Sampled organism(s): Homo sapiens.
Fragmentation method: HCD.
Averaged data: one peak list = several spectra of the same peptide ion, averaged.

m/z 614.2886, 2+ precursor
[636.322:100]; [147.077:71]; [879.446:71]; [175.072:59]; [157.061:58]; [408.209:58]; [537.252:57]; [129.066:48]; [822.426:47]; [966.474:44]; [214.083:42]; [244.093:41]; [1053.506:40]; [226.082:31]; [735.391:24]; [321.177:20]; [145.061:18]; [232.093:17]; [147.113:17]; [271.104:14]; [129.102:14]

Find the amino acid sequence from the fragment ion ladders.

Precursor neutral mass is 1226.563 Da (m/z 614.2886, charge state 2+).

Reading the y ions from the C-terminus, with water plus a proton (19.018) as the start:
y1 147.113: +128.095 = K
y3 321.177: +174.064 = a gap (could be A + C, or S + S, in either order)
y4 408.209: +87.032 = S
y5 537.252: +129.043 = E
y6 636.322: +99.070 = V
y7 735.391: +99.069 = V
y8 822.426: +87.035 = S
y9 879.446: +57.020 = G
y10 966.474: +87.028 = S
y11 1053.506: +87.032 = S
Whole peptide (MH+) minus the last y ion: 174.06 = a gap (could be A + C, or S + S, in either order)

What the steps support is [174.06]SSGSVVES[174.064]K; they leave the rest open.

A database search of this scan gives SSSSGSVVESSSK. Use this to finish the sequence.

Gap 174.06 -> SS (174.064)
Gap 174.064 -> SS (174.064)
Peptide mass: 1226.563 Da (calculated).

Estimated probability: 0.99
Ion assignments: 129.102 y1-H2O | 145.061 int SG | 147.077 a2 | 147.113 y1 | 157.061 b2-H2O | 175.072 b2 | 214.083 int SSG-H2O | 232.093 int SSG | 244.093 b3-H2O | 321.177 y3 | 408.209 y4 | 537.252 y5 | 636.322 y6 | 735.391 y7 | 822.426 y8 | 879.446 y9 | 966.474 y10 | 1053.506 y11